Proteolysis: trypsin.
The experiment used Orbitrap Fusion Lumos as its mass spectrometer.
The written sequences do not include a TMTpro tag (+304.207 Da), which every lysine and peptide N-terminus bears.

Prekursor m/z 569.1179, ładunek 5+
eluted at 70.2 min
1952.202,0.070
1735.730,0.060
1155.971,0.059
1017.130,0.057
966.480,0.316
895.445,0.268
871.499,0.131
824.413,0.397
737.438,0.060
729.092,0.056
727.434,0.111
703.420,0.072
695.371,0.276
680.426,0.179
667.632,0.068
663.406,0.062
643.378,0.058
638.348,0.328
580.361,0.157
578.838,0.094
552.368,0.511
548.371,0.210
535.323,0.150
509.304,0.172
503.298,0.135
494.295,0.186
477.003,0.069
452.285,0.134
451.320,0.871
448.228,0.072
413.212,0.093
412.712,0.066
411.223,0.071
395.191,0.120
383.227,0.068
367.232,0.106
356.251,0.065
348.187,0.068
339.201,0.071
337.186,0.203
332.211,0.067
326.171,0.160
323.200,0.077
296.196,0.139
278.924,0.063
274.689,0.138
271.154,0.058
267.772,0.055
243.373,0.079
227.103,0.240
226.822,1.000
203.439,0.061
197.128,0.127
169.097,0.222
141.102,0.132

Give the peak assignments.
{"y_1 +K": 451.320, "y_2 +T": 552.368, "y_3 +Q": 680.426, "y_6^2 +PEV": 503.298, "b_1 +F": 452.285, "b_2 +G": 509.304, "b_3 +Q(+0.98)": 638.348, "b_4 +G": 695.371, "b_5 +E": 824.413, "b_6 +A": 895.445, "b_7 +A": 966.480, "y_3-17": 663.406, "y_6-18^2": 494.295, "internal AP-28": 141.102, "internal AP": 169.097, "internal PV": 197.128, "internal PE": 227.103, "internal PVV": 296.196, "internal PEV": 326.171, "internal APAP": 337.186, "internal AAPV": 339.201, "internal APVV": 367.232, "internal PAPE": 395.191, "internal PVVAPA": 535.323}

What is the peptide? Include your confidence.
FGQ(+0.98)GEAAPVVAPAPAPAPEVQTK - 99%

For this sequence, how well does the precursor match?
The error is -1.3 ppm, given a calculated m/z of 569.1187.

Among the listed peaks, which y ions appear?
y1, y2, y3 and y6.

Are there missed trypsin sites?
It has none.

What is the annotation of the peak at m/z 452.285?
m/z 452.285: b_1, the first residue (F), charge 1+.